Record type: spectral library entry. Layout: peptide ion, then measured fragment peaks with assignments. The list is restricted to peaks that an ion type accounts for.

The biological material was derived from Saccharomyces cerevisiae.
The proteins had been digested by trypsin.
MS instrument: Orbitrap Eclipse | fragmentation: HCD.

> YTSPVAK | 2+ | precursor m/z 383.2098
157.10 10 internal SP-CO
169.13 29 internal PV-CO
185.09 11 internal SP
197.13 24 internal PV
200.14 13 y2-H2O
201.12 6 y2-NH3
207.64 10 y4²⁺
218.15 74 y2
237.12 68 a2
247.11 25 b2-H2O
265.12 13 b2
266.15 17 internal SPV-H2O
268.16 27 internal PVA
284.16 31 internal SPV
317.22 12 y3
355.20 24 internal SPVA
385.21 5 internal TSPV
414.27 97 y4
483.29 16 y5-H2O
501.30 100 y5
602.35 96 y6
Match confidence: 0.99

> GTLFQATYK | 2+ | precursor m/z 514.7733
159.08 7 b2
187.14 6 internal TL-CO
215.14 4 internal TL
233.16 12 internal LF-CO
254.15 29 b3-H2O
261.16 6 internal LF
272.16 3 b3
276.13 5 internal FQ
310.17 14 y2
347.17 3 internal FQA
379.20 3 y6²⁺
411.22 14 y3
435.74 4 y7²⁺
482.26 24 y4
505.77 10 precursor-H2O²⁺
592.31 8 y5-H2O
593.29 17 y5-NH3
610.32 47 y5
757.39 100 y6
870.47 40 y7
Match confidence: 0.99